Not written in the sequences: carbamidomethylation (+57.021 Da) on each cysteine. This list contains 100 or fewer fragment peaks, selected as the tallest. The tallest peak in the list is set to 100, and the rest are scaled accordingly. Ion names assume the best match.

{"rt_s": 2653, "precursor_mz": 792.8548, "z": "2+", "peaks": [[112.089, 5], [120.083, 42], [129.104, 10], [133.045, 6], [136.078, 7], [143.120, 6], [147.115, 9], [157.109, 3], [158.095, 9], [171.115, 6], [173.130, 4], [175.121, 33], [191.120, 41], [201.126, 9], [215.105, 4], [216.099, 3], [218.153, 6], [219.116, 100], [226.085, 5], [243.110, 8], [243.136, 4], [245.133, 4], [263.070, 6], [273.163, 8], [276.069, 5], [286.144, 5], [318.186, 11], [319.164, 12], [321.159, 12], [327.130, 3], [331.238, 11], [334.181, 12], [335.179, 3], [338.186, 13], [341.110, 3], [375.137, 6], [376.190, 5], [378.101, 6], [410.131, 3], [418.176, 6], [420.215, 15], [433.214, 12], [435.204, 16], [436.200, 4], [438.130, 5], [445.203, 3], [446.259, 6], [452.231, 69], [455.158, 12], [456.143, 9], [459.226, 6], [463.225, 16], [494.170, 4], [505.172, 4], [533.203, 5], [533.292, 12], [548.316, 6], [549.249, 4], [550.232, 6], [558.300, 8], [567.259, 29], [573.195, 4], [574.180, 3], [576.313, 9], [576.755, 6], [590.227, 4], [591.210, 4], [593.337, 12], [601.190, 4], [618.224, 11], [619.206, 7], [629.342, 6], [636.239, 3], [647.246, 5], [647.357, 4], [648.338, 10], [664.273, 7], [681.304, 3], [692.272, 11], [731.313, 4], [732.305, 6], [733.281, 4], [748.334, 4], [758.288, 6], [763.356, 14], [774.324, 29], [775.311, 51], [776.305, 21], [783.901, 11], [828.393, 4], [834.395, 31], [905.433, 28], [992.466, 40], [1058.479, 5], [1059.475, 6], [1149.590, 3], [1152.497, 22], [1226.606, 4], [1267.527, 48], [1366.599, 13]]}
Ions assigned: 147.12 y_1, 319.16 y_3, 420.22 y_4, 763.36 y_7, 834.40 y_8, 905.43 y_9, 992.47 y_10, 1152.50 y_11, 576.76 y_11 2+, 1267.53 y_12, 1366.60 y_13, 219.12 b_2, 318.19 b_3, 433.21 b_4, 129.10 y_1-H2O, 191.12 a_2, 286.14 int. AVD, 375.14 int. VDC, 120.08 imm(F), 133.05 imm(C(cam))
Best match: FAVDCSAADDLTGDK (prob. 0.99)
Modifications: only the fixed ones | Formula: C65H101N17O27S | Theoretical neutral mass: 1583.6774 Da | Matched intensity: 40% | Backbone bonds with an ion: 10 of 14 | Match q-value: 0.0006 | Termini: one end was not made by the enzyme

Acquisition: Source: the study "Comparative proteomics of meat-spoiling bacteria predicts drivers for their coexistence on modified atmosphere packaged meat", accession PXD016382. Sample details: material: bacterial cells; medium: meat simulation medium; time: exponential growth phase. The protease here was trypsin. MS/MS on Q Exactive HF-X, fragmentation by HCD.